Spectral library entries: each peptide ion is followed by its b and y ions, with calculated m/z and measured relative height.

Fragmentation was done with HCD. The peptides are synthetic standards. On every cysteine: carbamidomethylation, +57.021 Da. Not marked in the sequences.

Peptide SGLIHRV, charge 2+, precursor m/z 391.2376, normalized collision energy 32
(118.086,10) (y1)
(145.061,110) (b2)
(258.145,180) (b3)
(262.669,180) (y4 2+)
(274.187,160) (y2)
(319.211,80) (y5 2+)
(332.698,20) (b6 2+)
(347.722,100) (y6 2+)
(411.246,1000) (y3)
(524.330,920) (y4)
(637.414,180) (y5)
(694.436,110) (y6)

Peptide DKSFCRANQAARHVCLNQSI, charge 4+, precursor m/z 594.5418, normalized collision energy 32
(110.071,70) (imm H)
(132.102,800) (y1)
(219.134,650) (y2)
(244.129,260) (b2)
(331.161,80) (b3)
(347.193,10) (y3)
(397.684,20) (b6 2+)
(485.742,10) (y8 2+)
(490.224,30) (b8 2+)
(504.256,40) (y13 3+)
(514.916,110) (b13 3+)
(547.939,170) (b14 3+)
(589.772,40) (b10 2+)
(599.311,20) (y10 2+)
(601.283,820) (b15 3+)
(625.291,20) (b11 2+)
(633.313,100) (y16 3+)
(638.977,520) (b16 3+)
(676.992,1000) (b17 3+)
(682.335,30) (y17 3+)
(703.341,70) (b12 2+)
(719.678,340) (b18 3+)
(734.350,100) (y6)
(748.688,60) (b19 3+)
(771.871,160) (b13 2+)
(821.405,190) (b14 2+)
(901.420,70) (b15 2+)
(949.465,50) (y16 2+)
(957.962,190) (b16 2+)
(1014.984,260) (b17 2+)

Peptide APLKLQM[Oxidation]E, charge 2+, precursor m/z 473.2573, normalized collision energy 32
(148.060,170) (y1)
(169.097,320) (b2)
(282.181,80) (b3)
(295.096,370) (y2)
(410.276,50) (b4)
(423.154,90) (y3)
(437.739,1000) (y7 2+)
(523.360,70) (b5)
(536.238,110) (y4)
(651.419,100) (b6)
(664.333,450) (y5)
(777.417,660) (y6)
(798.454,30) (b7)
(874.470,200) (y7)

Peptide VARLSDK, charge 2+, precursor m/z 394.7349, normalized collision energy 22
(147.113,430) (y1)
(171.113,50) (b2)
(321.682,40) (b6 2+)
(327.214,50) (b3)
(345.201,60) (y6 2+)
(349.172,40) (y3)
(440.298,40) (b4)
(462.256,50) (y4)
(527.330,130) (b5)
(618.357,80) (y5)
(642.357,1000) (b6)
(689.394,190) (y6)

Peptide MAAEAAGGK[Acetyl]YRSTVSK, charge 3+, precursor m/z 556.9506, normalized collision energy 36
(147.113,310) (y1)
(203.085,990) (b2)
(234.145,820) (y2)
(274.122,460) (b3)
(333.213,100) (y3)
(403.165,60) (b4)
(434.261,30) (y4)
(505.785,40) (y8 2+)
(521.293,70) (y5)
(534.296,160) (y9 2+)
(562.807,660) (y10 2+)
(598.325,870) (y11 2+)
(633.844,1000) (y12 2+)
(677.394,100) (y6)
(698.365,320) (y13 2+)
(733.884,500) (y14 2+)
(769.402,220) (y15 2+)
(840.457,230) (y7)
(1010.563,90) (y8)
(1067.584,230) (y9)
(1124.606,710) (y10)
(1195.643,370) (y11)
(1266.680,220) (y12)
(1395.723,10) (y13)

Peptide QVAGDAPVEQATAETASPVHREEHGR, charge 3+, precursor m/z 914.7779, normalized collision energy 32
(175.119,45) (y1)
(228.134,136) (b2)
(299.171,57) (b3)
(369.199,68) (y3)
(471.220,34) (b5)
(498.242,34) (y4)
(542.257,34) (b6)
(558.786,34) (y9 2+)
(688.345,68) (y12 2+)
(752.866,34) (y13 2+)
(788.385,57) (y14 2+)
(838.909,125) (y15 2+)
(874.427,159) (y16 2+)
(938.456,182) (y17 2+)
(1002.978,216) (y18 2+)
(1052.512,136) (y19 2+)
(1101.038,1000) (y20 2+)
(1136.557,443) (y21 2+)
(1194.070,91) (y22 2+)
(1222.581,284) (y23 2+)
(1258.100,591) (y24 2+)
(1307.634,34) (y25 2+)

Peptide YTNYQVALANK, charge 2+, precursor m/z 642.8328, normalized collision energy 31
(147.113,160) (y1)
(261.156,570) (y2)
(265.118,590) (b2)
(332.193,700) (y3)
(379.161,450) (b3)
(445.277,530) (y4)
(453.756,50) (y8 2+)
(516.314,1000) (y5)
(542.225,180) (b4)
(615.382,930) (y6)
(670.283,60) (b5)
(743.441,780) (y7)
(769.352,30) (b6)
(840.389,30) (b7)
(906.504,730) (y8)
(1020.547,960) (y9)
(1121.595,300) (y10)

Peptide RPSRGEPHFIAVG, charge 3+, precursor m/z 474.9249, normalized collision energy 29
(175.108,140) (y2)
(246.145,30) (y3)
(342.183,50) (b6 2+)
(459.239,770) (b8 2+)
(532.773,810) (b9 2+)
(589.315,410) (b10 2+)
(624.833,1000) (b11 2+)
(674.368,20) (b12 2+)

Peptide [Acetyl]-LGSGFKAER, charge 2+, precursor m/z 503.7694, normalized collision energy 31
(175.119,190) (y1)
(213.123,230) (b2)
(252.150,40) (y4 2+)
(300.155,50) (b3)
(304.162,50) (y2)
(325.685,70) (y5 2+)
(354.195,200) (y6 2+)
(357.177,60) (b4)
(375.199,260) (y3)
(397.711,350) (y7 2+)
(426.222,750) (y8 2+)
(503.294,300) (y4)
(650.362,150) (y5)
(703.377,20) (b7)
(707.383,410) (y6)
(794.416,190) (y7)
(832.420,30) (b8)
(851.437,1000) (y8)

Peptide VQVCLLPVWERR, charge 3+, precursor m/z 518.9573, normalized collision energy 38
(166.114,50) (y2 2+)
(175.119,460) (y1)
(228.134,740) (b2)
(323.675,30) (y4 2+)
(327.203,40) (b3)
(331.220,320) (y2)
(421.735,760) (y6 2+)
(460.263,40) (y3)
(478.277,330) (y7 2+)
(534.819,290) (y8 2+)
(614.835,890) (y9 2+)
(646.342,80) (y4)
(664.369,1000) (y10 2+)
(728.398,220) (y11 2+)
(745.410,40) (y5)
(842.463,450) (y6)
(955.547,70) (y7)
(1068.631,40) (y8)
(1228.662,10) (y9)

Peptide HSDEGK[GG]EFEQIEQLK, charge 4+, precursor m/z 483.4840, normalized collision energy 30
(147.113,330) (y1)
(225.098,110) (b2)
(260.197,290) (y2)
(315.695,50) (y5 2+)
(340.125,250) (b3)
(384.667,110) (b6 2+)
(388.255,160) (y3)
(449.188,230) (b7 2+)
(469.168,180) (b4)
(469.249,70) (y10 3+)
(517.298,1000) (y4)
(522.723,230) (b8 2+)
(526.189,120) (b5)
(582.301,520) (y9 2+)
(587.244,290) (b9 2+)
(630.382,660) (y5)
(758.441,190) (y6)
(768.327,130) (b6)
(897.370,170) (b7)

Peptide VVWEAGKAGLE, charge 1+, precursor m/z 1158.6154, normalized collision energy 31
(199.144,110) (b2)
(385.223,340) (b3)
(514.266,580) (b4)
(517.298,440) (y5)
(574.320,600) (y6)
(585.303,430) (b5)
(642.325,290) (b6)
(645.357,530) (y7)
(770.420,260) (b7)
(774.399,190) (y8)
(841.457,1000) (b8)
(898.478,280) (b9)
(960.479,350) (y9)
(1011.562,310) (b10)

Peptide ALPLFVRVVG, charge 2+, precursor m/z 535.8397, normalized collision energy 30
(175.108,20) (y2)
(185.128,80) (b2)
(282.181,30) (b3)
(395.265,10) (b4)
(430.277,40) (y4)
(443.779,1000) (y8 2+)
(529.346,110) (y5)
(676.414,610) (y6)
(789.498,210) (y7)
(886.551,300) (y8)
(896.572,20) (b8)